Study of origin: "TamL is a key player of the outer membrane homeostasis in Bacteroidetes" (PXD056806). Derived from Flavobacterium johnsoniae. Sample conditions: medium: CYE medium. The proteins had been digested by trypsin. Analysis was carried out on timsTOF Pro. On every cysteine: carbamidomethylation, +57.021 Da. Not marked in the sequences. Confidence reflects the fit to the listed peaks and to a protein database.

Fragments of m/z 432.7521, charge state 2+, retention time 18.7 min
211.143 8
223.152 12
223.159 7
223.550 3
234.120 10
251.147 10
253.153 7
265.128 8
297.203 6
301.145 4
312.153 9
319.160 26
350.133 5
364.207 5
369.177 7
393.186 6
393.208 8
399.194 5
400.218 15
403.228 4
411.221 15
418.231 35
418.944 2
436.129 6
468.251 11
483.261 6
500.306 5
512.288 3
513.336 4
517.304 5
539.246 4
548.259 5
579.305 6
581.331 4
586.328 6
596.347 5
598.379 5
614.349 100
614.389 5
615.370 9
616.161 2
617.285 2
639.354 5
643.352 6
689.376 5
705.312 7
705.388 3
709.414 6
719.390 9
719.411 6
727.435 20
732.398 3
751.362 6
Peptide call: HLPVVN[Deamidated]GK
Confidence: likely
Neutral mass: 863.490 Da
Identified fragments: 211.143 = int LP, 223.152 = a2, 251.147 = b2, 319.160 = y3, 400.218 = y4-H2O, 411.221 = int PVVN[Deamidated], 418.231 = y4, 517.304 = y5, 614.349 = y6, 643.352 = b6-H2O, 727.435 = y7